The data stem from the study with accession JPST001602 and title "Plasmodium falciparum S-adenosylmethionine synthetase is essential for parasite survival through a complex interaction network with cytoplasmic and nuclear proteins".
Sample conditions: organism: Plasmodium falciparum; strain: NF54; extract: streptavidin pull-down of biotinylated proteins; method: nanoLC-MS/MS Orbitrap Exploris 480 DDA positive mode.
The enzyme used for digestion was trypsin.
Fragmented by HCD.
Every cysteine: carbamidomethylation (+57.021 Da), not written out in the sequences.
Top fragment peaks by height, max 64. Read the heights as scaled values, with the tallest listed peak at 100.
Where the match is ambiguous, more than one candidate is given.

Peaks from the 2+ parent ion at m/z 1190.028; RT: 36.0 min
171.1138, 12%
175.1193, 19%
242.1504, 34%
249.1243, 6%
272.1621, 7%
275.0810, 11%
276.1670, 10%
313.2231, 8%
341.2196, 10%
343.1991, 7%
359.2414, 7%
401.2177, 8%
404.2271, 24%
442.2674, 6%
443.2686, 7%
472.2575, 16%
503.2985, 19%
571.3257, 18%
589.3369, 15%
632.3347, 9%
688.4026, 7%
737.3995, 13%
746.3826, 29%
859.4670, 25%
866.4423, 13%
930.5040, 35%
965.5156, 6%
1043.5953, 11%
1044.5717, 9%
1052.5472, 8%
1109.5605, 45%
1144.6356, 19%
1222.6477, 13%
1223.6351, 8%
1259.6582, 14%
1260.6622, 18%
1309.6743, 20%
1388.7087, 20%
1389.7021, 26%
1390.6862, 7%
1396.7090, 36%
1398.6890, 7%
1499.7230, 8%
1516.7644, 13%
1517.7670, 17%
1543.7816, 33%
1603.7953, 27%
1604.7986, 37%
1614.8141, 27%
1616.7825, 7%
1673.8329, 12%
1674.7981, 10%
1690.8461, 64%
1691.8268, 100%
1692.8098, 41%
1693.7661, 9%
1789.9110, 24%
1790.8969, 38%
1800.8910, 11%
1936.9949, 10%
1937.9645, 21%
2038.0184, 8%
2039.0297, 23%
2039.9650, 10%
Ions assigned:
175.12: y1
275.08: b2
359.24: y3
737.40: y6
866.44: y7
965.52: y8
1052.55: y9
1109.56: y10
1222.65: y11
1309.67: y12
1396.71: y13
1543.78: y14
1614.81: y15
1800.89: y16
Top hit: NCGSCWAFSSIGSVESQYAIR (99%)
Elemental formula: C101H151N29O34S2 | Calculated monoisotopic mass: 2378.0420 Da | Explained intensity: 22% | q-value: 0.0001 | Neutral mass: 2378.041 Da